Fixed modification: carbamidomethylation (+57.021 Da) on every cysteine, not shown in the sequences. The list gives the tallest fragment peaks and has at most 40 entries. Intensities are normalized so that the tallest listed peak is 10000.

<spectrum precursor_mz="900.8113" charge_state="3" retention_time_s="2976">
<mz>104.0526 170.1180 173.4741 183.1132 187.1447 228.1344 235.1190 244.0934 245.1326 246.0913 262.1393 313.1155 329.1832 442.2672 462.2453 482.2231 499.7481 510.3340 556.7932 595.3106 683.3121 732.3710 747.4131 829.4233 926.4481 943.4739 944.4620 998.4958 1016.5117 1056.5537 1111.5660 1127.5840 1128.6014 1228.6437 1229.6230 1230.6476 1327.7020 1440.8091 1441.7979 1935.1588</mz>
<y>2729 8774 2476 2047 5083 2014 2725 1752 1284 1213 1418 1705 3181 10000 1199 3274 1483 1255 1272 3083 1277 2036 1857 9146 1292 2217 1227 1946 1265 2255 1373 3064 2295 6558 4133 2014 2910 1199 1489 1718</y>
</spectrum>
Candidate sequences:
- INK(+86.04)LMNESLMLVTALNPHIGYDK (fairly high, 90%)
Monoisotopic mass: 2699.4026 Da
Error: +3.5 ppm
Cleavages seen: 14 of 22
Precursor neutral mass: 2699.412 Da
Order not shown by the fragments: I1-N2, L4-S8, L9-M10, G20-Y21, D22-K23
Fragment assignments: Imm-M 104.0526 | b2 228.1344 | int(PH) 235.1190 | int(NE) 244.0934 | int(LM) 245.1326 | int(MN) 246.0913 | y2 262.1393 | int(NK(+86.04)) 329.1832 | b3 442.2672 | int(LNPH) 462.2453 | y4 482.2231 | b8-H2O++ 499.7481 | b9-NH3++ 556.7932 | y5 595.3106 | int(PHIGYD) 683.3121 | y6 732.3710 | y7 829.4233 | y8-NH3 926.4481 | y8 943.4739 | b8-H2O 998.4958 | b8 1016.5117 | y9 1056.5537 | b9-H2O 1111.5660 | y10 1127.5840 | y11 1228.6437 | y12 1327.7020 | y13 1440.8091

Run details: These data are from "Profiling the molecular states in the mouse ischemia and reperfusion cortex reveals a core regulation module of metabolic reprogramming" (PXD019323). Source organism: Mus musculus. Proteins were proteolysed with trypsin. Run on Q Exactive Plus, fragmented with HCD.